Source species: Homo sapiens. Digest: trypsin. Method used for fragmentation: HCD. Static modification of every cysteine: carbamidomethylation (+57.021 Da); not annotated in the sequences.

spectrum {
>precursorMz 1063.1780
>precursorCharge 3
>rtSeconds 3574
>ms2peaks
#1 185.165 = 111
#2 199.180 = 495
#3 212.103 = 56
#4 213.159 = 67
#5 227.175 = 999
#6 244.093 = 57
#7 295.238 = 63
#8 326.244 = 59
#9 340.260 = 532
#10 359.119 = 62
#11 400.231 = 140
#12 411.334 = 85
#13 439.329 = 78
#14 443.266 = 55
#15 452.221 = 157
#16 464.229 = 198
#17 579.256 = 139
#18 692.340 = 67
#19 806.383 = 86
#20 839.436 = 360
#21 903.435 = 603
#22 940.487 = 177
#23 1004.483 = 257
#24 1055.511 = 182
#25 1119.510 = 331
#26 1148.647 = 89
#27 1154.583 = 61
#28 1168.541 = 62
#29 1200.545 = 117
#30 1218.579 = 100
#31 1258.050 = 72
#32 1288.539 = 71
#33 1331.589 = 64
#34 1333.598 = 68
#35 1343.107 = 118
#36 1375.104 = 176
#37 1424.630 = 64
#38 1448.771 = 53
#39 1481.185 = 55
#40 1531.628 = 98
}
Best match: LLLVSFDGFRWNYDQDVDTPNLDAM(ox)AR [0.99]
PTMs: oxidation on M25; Elemental formula: C142H211N37O45S; Share of listed intensity explained: 96%; Bond coverage: 17 of 26; Protein: Ectonucleotide pyrophosphatase/phosphodiesterase family member 7 (ENPP7, Q6UWV6); Protein positions: 33-59; Neutral mass: 3186.512 Da; Order not fixed by the main ion series: G8-R10, W11-N12, Y13-Q15, A24-R27
Assignments: 464.229 y4; 579.256 y5; 692.340 y6; 806.383 y7; 903.435 y8; 452.221 y8^2+; 1004.483 y9; 1119.510 y10; 1218.579 y11; 1333.598 y12; 1200.545 y20^2+; 1258.050 y21^2+; 1331.589 y22^2+; 1375.104 y23^2+; 1424.630 y24^2+; 1481.185 y25^2+; 227.175 b2; 340.260 b3; 439.329 b4; 1148.647 b10; 1448.771 b12; 400.231 y4-64; 839.436 y8-64; 940.487 y9-64; 1055.511 y10-64; 1154.583 y11-64; 1168.541 y20-64^2+; 1343.107 y23-64^2+; 199.180 a2; 411.334 a4; 185.165 LV-28 internal; 212.103 PN internal; 213.159 LV internal; 244.093 DQ internal; 326.244 LLV internal; 359.119 DQD internal